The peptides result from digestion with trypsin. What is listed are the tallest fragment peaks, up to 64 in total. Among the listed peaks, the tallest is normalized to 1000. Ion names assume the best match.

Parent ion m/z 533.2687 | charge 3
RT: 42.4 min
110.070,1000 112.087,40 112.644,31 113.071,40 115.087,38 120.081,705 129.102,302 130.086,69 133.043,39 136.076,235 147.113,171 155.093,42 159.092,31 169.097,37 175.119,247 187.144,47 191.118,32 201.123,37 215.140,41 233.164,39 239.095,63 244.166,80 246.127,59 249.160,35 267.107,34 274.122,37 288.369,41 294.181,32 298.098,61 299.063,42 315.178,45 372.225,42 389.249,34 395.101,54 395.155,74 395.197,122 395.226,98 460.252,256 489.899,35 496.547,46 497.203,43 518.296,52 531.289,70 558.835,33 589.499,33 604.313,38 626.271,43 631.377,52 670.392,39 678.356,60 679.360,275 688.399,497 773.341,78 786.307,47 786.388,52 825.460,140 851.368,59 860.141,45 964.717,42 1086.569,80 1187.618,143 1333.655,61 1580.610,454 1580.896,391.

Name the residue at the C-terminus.
Arginine, R.

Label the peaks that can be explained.
175.12 y1, 389.25 y3, 518.30 y4, 631.38 y5, 688.40 y6, 825.46 y7, 1086.57 y9, 1187.62 y10, 298.10 b2, 626.27 b5, 773.34 b6, 372.23 y3-NH3, 670.39 y6-H2O, 187.14 int. LT-CO, 215.14 int. LT, 246.13 int. C(cam)L-CO, 274.12 int. C(cam)L, 110.07 Imm-H, 112.09 Imm-R-NH3, 120.08 Imm-F, 133.04 Imm-C(cam)

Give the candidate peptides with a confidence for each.
HC(cam)LTNFHGLELTR
Posterior probability: 99%
Could also be: none in contention

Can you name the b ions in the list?
b2, b5 and b6.

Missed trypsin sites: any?
Missed sites: 0.

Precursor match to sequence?
m/z (calc) = 533.2683; error = +0.7 ppm.

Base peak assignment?
m/z 110.070 = Imm-H; the immonium ion of histidine.